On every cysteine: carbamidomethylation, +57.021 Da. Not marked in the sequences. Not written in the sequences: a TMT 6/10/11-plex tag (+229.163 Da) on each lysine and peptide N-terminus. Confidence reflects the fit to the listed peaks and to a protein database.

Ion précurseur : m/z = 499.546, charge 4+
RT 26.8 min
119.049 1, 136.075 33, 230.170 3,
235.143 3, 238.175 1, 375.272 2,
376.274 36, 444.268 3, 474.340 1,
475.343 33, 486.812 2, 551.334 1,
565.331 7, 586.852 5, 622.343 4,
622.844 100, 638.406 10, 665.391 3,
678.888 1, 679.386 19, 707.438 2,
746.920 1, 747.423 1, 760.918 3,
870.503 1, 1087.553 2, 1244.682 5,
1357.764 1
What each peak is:
y1	376.274
y2	475.343
y2++	238.175
y3	638.406
b6++	444.268
b8++	565.331
b9	1244.682
b9++	622.844
b10	1357.764
b10++	679.386
b11++	760.918
b5-NH3	707.438
b6-NH3	870.503
Imm-Y	136.075
whole tag	230.170
Match: ARPGIYLEDLYVK
ID confidence: high, 99%
Formula: C88[13C]8H153N19[15N]2O24
Theoretical neutral mass: 1994.1606 Da
Intensity explained: 91%
Bonds covered: 6 of 12
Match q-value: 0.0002
Protein: N-acetyltransferase-like protein (CTHT_0064840, G0SG30)
Location: 101-113
Organism: Chaetomium thermophilum
Precursor neutral mass: 1994.155 Da
Stretches of unproven order: A1-Y6, L7-E8

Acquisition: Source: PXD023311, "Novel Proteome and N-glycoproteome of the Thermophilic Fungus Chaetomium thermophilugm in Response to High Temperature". In terms of species, the sample is from Thermochaetoides thermophila. Digestion was done with trypsin. Instrument: Q Exactive Plus; fragmentation: HCD.